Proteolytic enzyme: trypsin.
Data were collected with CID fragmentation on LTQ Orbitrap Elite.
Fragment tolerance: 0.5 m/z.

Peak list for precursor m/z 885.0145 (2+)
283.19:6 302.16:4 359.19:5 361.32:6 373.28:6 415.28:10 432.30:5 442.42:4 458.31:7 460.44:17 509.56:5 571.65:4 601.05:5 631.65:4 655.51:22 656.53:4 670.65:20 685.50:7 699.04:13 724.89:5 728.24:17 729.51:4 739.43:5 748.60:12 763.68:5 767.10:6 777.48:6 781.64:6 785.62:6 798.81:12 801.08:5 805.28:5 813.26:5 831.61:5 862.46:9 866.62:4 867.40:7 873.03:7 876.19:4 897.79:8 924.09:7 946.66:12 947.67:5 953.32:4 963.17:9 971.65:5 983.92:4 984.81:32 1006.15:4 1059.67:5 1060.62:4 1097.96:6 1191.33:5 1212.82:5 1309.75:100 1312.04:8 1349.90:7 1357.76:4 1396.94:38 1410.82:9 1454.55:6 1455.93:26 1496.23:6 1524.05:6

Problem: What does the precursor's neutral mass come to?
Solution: Multiplying (m/z − 1.00728) by 2 gives a neutral mass of 1768.014 Da.

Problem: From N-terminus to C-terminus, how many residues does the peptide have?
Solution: 16 residues.

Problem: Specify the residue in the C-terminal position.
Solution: K, lysine.

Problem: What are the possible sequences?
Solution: C(cam)IVSPDLSVLNLVIVK
Reliability: firm, 99%

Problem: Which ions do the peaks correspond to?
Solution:
1309.75  y12
1396.94  y13
984.81  y9
655.51  y12++ or b6-NH3
460.44  b4
699.04  y13++
748.60  y14++
798.81  y7
1410.82  b13
897.79  y8
1312.04  b12
685.50  y6
458.31  y4
1524.05  b14
373.28  b3
781.64  y7-NH3
785.62  b7
1097.96  y10
432.30  a4
1212.82  y11
805.28  y15++
971.65  b9
442.42  b4-H2O
571.65  y5
876.19  precursor-H2O++

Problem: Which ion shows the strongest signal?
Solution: The ion at m/z 1309.75 is y12, corresponding to the last 12 residues (PDLSVLNLVIVK), charge 1+.

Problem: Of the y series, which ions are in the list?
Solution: y4, y5, y6, y7, y8, y9, y10, y11, y12, y13, y14 and y15.

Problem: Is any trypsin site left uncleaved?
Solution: None were missed.